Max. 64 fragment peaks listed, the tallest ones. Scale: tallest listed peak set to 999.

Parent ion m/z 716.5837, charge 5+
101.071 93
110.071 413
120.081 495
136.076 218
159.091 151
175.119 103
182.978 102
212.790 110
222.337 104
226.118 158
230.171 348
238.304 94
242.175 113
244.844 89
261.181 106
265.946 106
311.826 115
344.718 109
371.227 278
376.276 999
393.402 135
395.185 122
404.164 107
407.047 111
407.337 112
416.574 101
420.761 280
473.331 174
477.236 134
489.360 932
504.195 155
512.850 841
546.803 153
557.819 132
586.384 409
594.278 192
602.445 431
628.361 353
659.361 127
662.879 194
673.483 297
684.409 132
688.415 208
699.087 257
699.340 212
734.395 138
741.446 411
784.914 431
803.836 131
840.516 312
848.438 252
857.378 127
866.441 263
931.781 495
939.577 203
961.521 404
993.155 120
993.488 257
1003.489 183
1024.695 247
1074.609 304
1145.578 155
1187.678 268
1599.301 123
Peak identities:
* 376.276 = y1
* 489.360 = y2
* 931.781 = b22^3
* 120.081 = F immonium
* 784.914 = b11^2
* 602.445 = y3
* 110.071 = H immonium
* 961.521 = b6
* 230.171 = cleaved tag
* 1074.609 = b7
* 673.483 = y4
* 1187.678 = b8
* 866.441 = b12^2
* 993.488 = b24^3 M+1
* 848.438 = b5
* 136.076 = Y immonium
* 662.879 = b9^2
* 504.195 = internal HHND
* 1145.578 = b18^2
* 734.395 = b4
* 993.155 = b24^3
Candidate sequences:
#1 (+229.16)-FEVENLILHEDYSADTLAHHNDIALLK(+229.16) [firm, 99%]
Modified residues: a TMT 6/10/11-plex tag on the N-terminus and a TMT 6/10/11-plex tag on K27 | Theoretical neutral mass: 3577.8822 Da | Precursor mass error: -0.0 ppm | Intensity explained: 49% | Backbone bonds with an ion: 14 of 26 | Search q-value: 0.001 | Taxon: Felis catus | Stretches of unproven order: F1-E4, E10-D11, S13-A18, H19-D22

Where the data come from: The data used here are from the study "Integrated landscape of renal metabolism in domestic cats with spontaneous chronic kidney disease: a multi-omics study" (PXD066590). This one is from Felis catus. Sample details: material: kidney medulla. Digested with trypsin. MS instrument: Orbitrap Fusion Lumos.